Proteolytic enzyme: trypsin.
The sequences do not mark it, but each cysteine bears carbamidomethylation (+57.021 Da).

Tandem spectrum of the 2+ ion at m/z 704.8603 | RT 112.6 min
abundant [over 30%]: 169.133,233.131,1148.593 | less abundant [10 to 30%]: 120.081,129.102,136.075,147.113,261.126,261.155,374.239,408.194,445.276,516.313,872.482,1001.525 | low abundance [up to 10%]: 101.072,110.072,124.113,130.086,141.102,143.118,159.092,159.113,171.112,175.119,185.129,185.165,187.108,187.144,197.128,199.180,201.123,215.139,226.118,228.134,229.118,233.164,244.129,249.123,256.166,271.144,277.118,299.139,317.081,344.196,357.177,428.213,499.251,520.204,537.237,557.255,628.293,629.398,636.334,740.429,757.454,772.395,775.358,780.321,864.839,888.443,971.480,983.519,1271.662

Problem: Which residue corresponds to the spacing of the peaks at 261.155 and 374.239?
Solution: The peaks are 113.084 apart, matching leucine or isoleucine (L/I) with residue mass 113.084.

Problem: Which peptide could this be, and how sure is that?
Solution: {"M[+15.9949]IFEDQLAAIKN": 0.99}

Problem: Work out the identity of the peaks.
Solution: 101.072 (immonium Q); 120.081 (immonium F); 185.129 (internal-LA); 197.128 (b2-CH4SO); 233.131 (a2); 244.129 (y2-NH3); 249.123 (internal-FE-CO); 256.166 (internal-LAA); 261.126 (b2); 261.155 (y2); 277.118 (internal-FE); 344.196 (b3-CH4SO); 357.177 (internal-DQL); 374.239 (y3); 408.194 (b3); 428.213 (internal-DQLA); 445.276 (y4); 516.313 (y5); 520.204 (internal-FEDQ); 537.237 (b4); 629.398 (y6); 740.429 (y7-NH3); 757.454 (y7); 780.321 (b6); 872.482 (y8); 971.480 (b9-CH4SO); 983.519 (y9-H2O); 1001.525 (y9); 1148.593 (y10)

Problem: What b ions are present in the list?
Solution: b2, b3, b4 and b6.

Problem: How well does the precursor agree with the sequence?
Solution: Expected m/z 704.8607; deviation -0.5 ppm.

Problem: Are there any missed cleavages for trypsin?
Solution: 1 missed, following K11.

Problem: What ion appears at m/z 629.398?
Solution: At m/z 629.398: y6, corresponding to the last 6 residues (LAAIKN), charge 1+.